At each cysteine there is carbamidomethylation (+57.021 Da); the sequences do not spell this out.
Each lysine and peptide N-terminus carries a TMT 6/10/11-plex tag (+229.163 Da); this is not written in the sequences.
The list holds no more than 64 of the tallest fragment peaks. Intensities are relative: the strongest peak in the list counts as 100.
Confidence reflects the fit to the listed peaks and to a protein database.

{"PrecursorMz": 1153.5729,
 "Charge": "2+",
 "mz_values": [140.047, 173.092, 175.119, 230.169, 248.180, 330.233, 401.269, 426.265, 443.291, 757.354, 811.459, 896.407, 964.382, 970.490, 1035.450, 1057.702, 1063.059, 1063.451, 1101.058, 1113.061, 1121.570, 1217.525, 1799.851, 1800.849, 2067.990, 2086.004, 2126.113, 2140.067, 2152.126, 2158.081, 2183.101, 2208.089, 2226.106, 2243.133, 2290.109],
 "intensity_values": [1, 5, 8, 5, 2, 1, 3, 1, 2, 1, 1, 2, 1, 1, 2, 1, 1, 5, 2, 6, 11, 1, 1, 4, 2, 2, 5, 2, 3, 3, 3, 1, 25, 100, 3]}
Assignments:
y1: 175.12
cleaved tag: 230.17
b2-NH3: 426.27
b2: 443.29
precursor-CH4SO²⁺: 1121.57
y16-CH4SO: 1799.85
Peptide: GRPM[+15.9949]CGLLAGLSQCQQER [60%]

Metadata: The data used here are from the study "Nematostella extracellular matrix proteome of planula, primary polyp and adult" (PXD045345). The sample under study is from Nematostella vectensis. Experimental condition: material: decellularized mesoglea (extracellular matrix). The enzyme used for digestion was trypsin. Acquisition was done on Q Exactive.